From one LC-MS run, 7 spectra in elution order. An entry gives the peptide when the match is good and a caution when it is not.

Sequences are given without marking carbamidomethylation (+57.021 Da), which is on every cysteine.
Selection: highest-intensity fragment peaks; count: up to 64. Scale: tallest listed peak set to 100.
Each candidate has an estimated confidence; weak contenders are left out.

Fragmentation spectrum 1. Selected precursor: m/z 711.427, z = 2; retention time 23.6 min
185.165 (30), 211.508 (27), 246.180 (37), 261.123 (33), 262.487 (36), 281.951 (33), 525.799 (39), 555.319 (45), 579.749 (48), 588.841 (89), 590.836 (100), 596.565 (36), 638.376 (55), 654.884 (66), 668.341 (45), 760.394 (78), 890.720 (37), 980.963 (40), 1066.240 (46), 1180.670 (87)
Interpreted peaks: y2 246.180; y9(2+) 555.319; b10(2+) 588.841; y10(2+) 590.836; b11(2+) 638.376; y11(2+) 654.884; y10 1180.670
Best hit: IKAHDKQLELVK [0.90]
Intensity explained: 48% | Protein match: Putative rho-GTPase-activating protein (CTHT_0029220, G0S834)

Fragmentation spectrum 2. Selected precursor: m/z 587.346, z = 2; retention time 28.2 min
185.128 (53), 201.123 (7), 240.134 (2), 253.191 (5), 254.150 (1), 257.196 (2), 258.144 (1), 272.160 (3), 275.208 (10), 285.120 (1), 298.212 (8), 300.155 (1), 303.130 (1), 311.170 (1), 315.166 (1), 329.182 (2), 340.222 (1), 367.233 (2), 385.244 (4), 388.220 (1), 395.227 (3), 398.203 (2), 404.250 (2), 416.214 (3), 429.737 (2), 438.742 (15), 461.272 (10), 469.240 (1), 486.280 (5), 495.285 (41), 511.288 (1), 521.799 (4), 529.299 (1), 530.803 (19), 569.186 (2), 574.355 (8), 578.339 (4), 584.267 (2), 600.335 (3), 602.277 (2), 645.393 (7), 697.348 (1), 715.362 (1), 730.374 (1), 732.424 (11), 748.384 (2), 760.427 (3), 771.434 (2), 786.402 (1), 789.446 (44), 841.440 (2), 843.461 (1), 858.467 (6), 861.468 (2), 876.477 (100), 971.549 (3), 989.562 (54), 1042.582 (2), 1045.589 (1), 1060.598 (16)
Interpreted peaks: b2 185.128; internal LS 201.123; internal EK-18 240.134; internal ALS-18 254.150; y2-18 257.196; internal EK 258.144; internal ALS 272.160; y2 275.208; b3 298.212; internal LGE 300.155; internal SGSA 303.130; internal GEK 315.166; internal ALSG 329.182; b4-18 367.233; b4 385.244; y8(2+) 395.227; y3 404.250; y9-18(2+) 429.737; y9(2+) 438.742; y4 461.272; y10-18(2+) 486.280; y10(2+) 495.285; b6-18 511.288; y11-18(2+) 521.799; b6 529.299; y11(2+) 530.803; y5 574.355; p-18(2+) 578.339; b7 600.335; y6 645.393; y7 732.424; y8-18 771.434; y8 789.446; y9-18 858.467; y9 876.477; y10-18 971.549; y10 989.562; y11-18 1042.582; y11 1060.598
Best hit: LALSGSALGEKK [0.99]
Intensity explained: 92% | Protein match: chitin synthase (CTHT_0030070, G0S3N9)

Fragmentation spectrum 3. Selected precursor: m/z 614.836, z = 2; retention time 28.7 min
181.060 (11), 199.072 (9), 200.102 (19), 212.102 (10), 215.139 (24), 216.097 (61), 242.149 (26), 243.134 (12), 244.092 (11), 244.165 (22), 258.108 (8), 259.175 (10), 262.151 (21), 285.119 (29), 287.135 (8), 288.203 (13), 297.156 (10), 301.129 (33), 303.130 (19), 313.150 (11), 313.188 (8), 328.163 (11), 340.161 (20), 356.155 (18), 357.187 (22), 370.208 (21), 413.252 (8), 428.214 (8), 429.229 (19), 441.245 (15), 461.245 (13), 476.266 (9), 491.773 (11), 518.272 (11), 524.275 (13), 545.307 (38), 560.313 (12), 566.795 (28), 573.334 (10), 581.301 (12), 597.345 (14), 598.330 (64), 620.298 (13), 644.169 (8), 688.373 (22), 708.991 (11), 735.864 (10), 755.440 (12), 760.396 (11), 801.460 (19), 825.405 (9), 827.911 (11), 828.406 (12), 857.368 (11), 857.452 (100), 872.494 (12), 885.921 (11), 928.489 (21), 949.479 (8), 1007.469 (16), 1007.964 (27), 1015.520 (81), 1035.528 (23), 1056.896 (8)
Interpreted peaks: y3-17 357.187; b4 428.214; y4 461.245; y9-18(2+) 491.773; b5-17 524.275; y5 560.313; y6 688.373; y7 801.460; y8 872.494
Best hit: LDQAIQVSAQR [0.90]
Intensity explained: 11% | Protein match: ABC transporter domain-containing protein (CTHT_0041040, G0SA53)
Probably co-isolated: SQSAPNTPGFPK (2+, m/z 615.81): b2 216.097; y2 244.165; b3 303.130; y5 545.307; y7 760.396; y8 857.452; y9 928.489; y10 1015.520

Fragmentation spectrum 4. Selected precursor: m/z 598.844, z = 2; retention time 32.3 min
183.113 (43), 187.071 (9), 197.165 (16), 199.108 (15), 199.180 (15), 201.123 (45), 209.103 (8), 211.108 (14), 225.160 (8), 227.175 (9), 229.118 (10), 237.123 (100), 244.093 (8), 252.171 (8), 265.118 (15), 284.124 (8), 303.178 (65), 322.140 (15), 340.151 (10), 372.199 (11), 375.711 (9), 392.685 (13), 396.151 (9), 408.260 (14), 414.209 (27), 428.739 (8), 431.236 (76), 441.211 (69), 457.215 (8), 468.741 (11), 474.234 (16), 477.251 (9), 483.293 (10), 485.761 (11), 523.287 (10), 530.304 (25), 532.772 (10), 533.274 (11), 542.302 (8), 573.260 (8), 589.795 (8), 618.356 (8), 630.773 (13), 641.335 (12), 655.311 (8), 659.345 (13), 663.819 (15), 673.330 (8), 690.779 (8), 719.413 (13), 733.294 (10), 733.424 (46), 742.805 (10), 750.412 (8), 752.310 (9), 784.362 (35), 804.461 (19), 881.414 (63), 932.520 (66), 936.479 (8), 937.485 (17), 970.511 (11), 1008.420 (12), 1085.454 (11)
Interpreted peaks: a2 199.180; b2 227.175; y7(2+) 428.739; y8-17(2+) 477.251; y8(2+) 485.761; y9(2+) 542.302; y6 719.413; b8 937.485; y8 970.511
Best hit: ILNHMLTNIK [0.90]
Intensity explained: 8% | Protein match: Putative rho-GTPase-activating protein (CTHT_0029220, G0S834)

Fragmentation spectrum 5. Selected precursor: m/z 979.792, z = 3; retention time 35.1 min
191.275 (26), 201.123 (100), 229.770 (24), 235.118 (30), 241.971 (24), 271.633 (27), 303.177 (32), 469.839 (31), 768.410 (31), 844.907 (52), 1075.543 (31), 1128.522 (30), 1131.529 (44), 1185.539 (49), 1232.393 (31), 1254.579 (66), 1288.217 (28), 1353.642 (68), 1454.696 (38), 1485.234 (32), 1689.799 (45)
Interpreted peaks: b2 201.123; internal PH 235.118; y2 303.177; y14(2+) 844.907; y10 1254.579; y11 1353.642; y12 1454.696
Best hit: TVAGYNACINANPHTVCGETIYVEQR [0.60]

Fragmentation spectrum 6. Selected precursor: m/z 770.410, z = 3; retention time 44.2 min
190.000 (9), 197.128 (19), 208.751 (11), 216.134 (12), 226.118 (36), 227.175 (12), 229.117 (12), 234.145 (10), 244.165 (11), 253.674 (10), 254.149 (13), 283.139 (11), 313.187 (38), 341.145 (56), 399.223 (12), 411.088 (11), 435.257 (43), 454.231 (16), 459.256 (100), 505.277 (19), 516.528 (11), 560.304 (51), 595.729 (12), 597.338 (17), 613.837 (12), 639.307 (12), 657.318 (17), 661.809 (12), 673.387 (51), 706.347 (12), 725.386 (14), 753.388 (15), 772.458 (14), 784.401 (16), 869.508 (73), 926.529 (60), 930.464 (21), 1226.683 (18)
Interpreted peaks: internal PV 197.128; y2-18 216.134; internal PQ 226.118; internal DL 229.117; y2 234.145; internal GPV 254.149; b3 313.187; internal PGAD 341.145; y8(2+) 435.257; internal PGADL 454.231; y4 459.256; y5 560.304; b6 597.338; y6 673.387; y7 772.458; b8-17 784.401; y8 869.508; y9 926.529; b9 930.464
Best hit: ALQVNAGFEPGADLGPVITPQSK [0.90]
Intensity explained: 73% | Protein match: methylmalonate-semialdehyde dehydrogenase (CoA acylating) (CTHT_0053600, G0SBH5)

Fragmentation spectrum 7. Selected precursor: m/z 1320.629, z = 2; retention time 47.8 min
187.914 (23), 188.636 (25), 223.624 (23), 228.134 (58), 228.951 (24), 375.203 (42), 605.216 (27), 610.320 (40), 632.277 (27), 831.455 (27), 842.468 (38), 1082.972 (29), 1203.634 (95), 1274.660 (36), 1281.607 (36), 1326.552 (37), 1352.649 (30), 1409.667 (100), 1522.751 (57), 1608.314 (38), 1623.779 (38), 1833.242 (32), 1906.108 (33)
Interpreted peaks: b2 228.134; b3 375.203; y6 610.320; y12 1281.607; y13 1352.649; y14 1409.667; y15 1522.751
Best hit: NLFSDDDPITLGASNVQNEFTTGGK [0.90]
Intensity explained: 40% | Protein match: alpha-1,3-glucan synthase (CTHT_0020670, G0S3E0)

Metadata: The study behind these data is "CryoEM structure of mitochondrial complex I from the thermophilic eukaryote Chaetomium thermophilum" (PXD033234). This sample is of Thermochaetoides thermophila origin. Recorded for this sample: material: purified mitochondrial complex I. Digestion: trypsin. The instrument in this experiment was Orbitrap Fusion Lumos; ions were fragmented by HCD.